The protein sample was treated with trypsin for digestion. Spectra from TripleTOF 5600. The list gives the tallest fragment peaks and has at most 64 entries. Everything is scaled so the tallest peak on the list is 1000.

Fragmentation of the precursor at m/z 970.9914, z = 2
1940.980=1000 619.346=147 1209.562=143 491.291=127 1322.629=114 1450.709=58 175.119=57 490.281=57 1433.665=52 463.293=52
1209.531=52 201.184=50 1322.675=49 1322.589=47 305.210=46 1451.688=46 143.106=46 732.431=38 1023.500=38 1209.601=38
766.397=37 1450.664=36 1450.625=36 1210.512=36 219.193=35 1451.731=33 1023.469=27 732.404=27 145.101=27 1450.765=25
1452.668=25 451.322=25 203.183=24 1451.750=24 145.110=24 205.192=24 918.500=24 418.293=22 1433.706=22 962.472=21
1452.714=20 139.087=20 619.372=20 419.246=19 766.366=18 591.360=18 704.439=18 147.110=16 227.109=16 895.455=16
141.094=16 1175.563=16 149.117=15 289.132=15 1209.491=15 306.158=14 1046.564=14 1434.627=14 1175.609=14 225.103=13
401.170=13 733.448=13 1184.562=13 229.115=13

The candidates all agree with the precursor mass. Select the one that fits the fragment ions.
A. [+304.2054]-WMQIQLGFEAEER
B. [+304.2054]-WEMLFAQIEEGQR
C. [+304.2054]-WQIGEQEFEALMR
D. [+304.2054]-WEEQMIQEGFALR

C, peptide [+304.2054]-WQIGEQEFEALMR. The b and y ion matches total 3 for A, 3 for B, 17 for C and 3 for D.

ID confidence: 0.99
Fragment ions: 175.119 [y1] | 306.158 [y2] | 419.246 [y3] | 490.281 [y4] | 766.397 [y6] | 1023.500 [y8] | 1209.562 [y10] | 1322.629 [y11] | 1450.709 [y12] | 491.291 [b1] | 619.346 [b2] | 732.431 [b3] | 918.500 [b5] | 1046.564 [b6] | 1175.609 [b7] | 1322.675 [b8] | 1451.731 [b9] | 289.132 [y2-NH3] | 1433.665 [y12-NH3] | 1433.706 [b9-H2O] | 463.293 [a1] | 591.360 [a2] | 704.439 [a3] | 962.472 [precursor-NH3^2] | 1940.980 [precursor]